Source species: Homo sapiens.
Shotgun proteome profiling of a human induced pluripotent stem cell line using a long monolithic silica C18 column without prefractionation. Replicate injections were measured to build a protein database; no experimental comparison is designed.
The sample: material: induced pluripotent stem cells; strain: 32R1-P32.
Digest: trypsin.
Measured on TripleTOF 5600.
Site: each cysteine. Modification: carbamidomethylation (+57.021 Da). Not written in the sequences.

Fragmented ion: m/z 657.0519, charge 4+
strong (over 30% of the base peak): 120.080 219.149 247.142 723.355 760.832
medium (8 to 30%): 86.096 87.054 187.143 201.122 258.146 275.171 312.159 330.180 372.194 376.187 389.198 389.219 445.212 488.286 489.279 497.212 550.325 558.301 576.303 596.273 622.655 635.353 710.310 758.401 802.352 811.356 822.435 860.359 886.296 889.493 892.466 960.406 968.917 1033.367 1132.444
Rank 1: FVESILSNNTTDDHCQEFVNQK
ID confidence: 99%
Mods: only the fixed ones | Chemical formula: C111H169N31O41S | Calculated mass: 2624.1813 Da | Error: -1.1 ppm | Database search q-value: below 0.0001 | Source protein: E3 ubiquitin-protein ligase HUWE1 (HUWE1, Q7Z6Z7) | Protein positions: 776-797 | Neutral mass: 2624.178 Da | Residues the ladder does not order: F1-V2, S4-I5, S7-N9, D12-C15, Q16-E17, Q21-K22
What each peak is:
imm L/I	86.096
imm N	87.054
imm F	120.080
a2	219.149
b2	247.142
y2-NH3	258.146
y2	275.171
y3-NH3	372.194
b3	376.187
y3	389.219
b4-H2O	445.212
y4	488.286
b5-H2O	558.301
b5	576.303
y5	635.353
y11^2	710.310
b7-H2O	758.401
y12^2	760.832
y13-H2O^2	802.352
y13^2	811.356
y7	892.466
y16-NH3^2	960.406
y16^2	968.917